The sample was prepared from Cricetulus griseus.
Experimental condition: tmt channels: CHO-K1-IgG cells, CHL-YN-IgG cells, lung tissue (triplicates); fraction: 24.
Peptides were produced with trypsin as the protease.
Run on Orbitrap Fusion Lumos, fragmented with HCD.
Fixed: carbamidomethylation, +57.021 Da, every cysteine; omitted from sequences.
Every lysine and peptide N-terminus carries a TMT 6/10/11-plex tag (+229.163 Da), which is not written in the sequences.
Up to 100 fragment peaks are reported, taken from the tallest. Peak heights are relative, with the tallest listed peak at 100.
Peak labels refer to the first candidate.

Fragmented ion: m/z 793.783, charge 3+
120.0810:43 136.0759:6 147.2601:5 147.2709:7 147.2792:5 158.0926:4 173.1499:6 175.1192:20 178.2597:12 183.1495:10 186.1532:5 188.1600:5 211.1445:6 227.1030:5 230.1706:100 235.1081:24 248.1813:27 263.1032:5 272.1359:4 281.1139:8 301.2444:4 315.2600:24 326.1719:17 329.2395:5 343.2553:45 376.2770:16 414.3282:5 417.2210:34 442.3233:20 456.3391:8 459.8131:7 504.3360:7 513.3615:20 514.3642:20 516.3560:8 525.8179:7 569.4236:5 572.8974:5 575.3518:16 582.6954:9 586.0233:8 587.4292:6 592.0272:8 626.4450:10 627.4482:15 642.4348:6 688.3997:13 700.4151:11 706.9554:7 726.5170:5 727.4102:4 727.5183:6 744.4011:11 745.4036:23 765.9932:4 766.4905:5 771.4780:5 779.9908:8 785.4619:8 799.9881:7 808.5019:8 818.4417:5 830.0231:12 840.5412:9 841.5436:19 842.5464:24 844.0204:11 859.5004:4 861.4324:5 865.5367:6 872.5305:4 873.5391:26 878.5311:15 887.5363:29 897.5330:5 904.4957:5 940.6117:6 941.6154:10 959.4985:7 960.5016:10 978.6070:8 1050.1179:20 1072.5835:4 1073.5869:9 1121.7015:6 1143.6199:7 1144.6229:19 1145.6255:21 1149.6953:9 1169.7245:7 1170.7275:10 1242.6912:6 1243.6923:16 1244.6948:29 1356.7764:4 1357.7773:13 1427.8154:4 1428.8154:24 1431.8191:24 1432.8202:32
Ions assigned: F immonium (120.0810); cleaved tag (230.1706); y2-H2O (263.1032); y2 (281.1139); b4²⁺ (459.8131); b5²⁺ (516.3560); b6²⁺ (572.8974); b1 (587.4292); b7-NH3²⁺ (642.4348); b8-NH3²⁺ (706.9554); b9-NH3²⁺ (771.4780); b9²⁺ (779.9908); b10-NH3²⁺ (799.9881); b10²⁺ (808.5019); b11²⁺ (844.0204); b12-H2O²⁺ (878.5311); b12²⁺ (887.5363); b15²⁺ (1050.1179)
Suggested sequence: KFLALLREEGASPLDFD
Posterior probability: 99%
Alternative assignments: none in contention
Elemental formula: C104[13C]8H177N23[15N]2O31; Share of listed intensity explained: 24%; Cleavages seen: 9 of 16; Order taken from the database: F2-A4, R7-E9, P13-D15, F16-D17
Likely co-fragmented peptide: LVAIVDVIDQNR/2 at m/z 792.47, with y1 (175.1192); y3 (417.2210); b2 (442.3233); b3 (513.3615); b4 (626.4450); y6 (744.4011); b6 (840.5412)